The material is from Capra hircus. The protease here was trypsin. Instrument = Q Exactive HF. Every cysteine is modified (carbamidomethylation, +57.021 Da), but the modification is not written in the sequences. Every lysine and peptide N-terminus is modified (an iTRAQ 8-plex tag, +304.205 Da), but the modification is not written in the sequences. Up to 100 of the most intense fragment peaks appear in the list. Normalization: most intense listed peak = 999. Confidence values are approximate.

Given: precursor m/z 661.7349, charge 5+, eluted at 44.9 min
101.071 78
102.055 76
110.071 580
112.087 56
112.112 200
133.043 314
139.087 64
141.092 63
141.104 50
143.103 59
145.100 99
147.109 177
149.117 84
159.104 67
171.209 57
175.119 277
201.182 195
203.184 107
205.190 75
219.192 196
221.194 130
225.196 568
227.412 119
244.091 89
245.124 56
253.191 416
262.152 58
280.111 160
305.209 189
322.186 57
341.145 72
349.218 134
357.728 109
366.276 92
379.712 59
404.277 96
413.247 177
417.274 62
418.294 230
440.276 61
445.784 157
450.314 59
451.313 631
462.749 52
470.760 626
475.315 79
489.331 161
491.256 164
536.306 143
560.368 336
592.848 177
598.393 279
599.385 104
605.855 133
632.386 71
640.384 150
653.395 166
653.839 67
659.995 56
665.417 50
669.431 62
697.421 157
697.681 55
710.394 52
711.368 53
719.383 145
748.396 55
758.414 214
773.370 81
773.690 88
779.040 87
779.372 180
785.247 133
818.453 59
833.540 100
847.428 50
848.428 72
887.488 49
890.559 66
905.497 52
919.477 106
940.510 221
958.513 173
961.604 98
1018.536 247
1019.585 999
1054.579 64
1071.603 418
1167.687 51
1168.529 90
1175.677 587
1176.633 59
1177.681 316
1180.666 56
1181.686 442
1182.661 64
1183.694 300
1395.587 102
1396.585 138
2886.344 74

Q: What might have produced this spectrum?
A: {"IAAHQDPGTELLHCENEDLVCFK": "almost certain, 99%"}

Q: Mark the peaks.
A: 451.313 -> y1; 470.760 -> b6++; 110.071 -> immonium H; 560.368 -> b3; 133.043 -> immonium C(cam); 598.393 -> y2; 418.294 -> b1; 940.510 -> b6; 758.414 -> y3; 305.209 -> cleaved tag; 779.372 -> b18+++ iso1; 413.247 -> b5++; 489.331 -> b2; 697.421 -> b4; 719.383 -> b11++; 349.218 -> b4++; 779.040 -> b18+++; 101.071 -> immonium Q; 102.055 -> immonium E; 341.145 -> int. QDP; 653.839 -> b10-H2O++; 669.431 -> a4; 379.712 -> y3++; 697.681 -> b16+++

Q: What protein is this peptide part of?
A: Histidine triad nucleotide binding protein 3 (HINT3, A0A8C2XXS9), residues 53 to 75.

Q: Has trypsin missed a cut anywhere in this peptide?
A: Zero.

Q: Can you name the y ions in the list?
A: y1, y2 and y3.